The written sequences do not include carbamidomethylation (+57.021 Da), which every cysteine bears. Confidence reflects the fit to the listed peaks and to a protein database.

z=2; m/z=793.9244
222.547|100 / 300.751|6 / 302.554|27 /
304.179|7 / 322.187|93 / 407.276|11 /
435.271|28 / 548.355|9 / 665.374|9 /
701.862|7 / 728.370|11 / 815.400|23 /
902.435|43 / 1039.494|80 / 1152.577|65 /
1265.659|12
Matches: {"LAHILHSSPQQEAR": "99%"}
Mods: none
Calculated mass: 1585.8325 Da
Error: +1.1 ppm
Explained intensity: 73%
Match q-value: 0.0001
Taxon: Cajanus cajan
Measured neutral mass: 1585.834 Da
Matched peaks:
222.547|100 = ? / 300.751|6 = ? / 302.554|27 = ? /
304.179|7 = b3-18 / 322.187|93 = b3 / 407.276|11 = a4 /
435.271|28 = b4 / 548.355|9 = b5 / 665.374|9 = ? /
701.862|7 = y12^2+ / 728.370|11 = y6 / 815.400|23 = y7 /
902.435|43 = y8 / 1039.494|80 = y9 / 1152.577|65 = y10 /
1265.659|12 = y11

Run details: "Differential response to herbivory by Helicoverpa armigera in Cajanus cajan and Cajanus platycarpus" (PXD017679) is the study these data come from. Derived from Cajanus cajan. Leaf proteomes of pod borer susceptible Cajanus cajan and resistant wild relative Cajanus platycarpus are compared after Helicoverpa armigera herbivory. The design likely includes control and herbivore-fed leaves at time points such as 96 h. Sample conditions: material: leaf. Digested with trypsin. MS instrument: Q Exactive HF.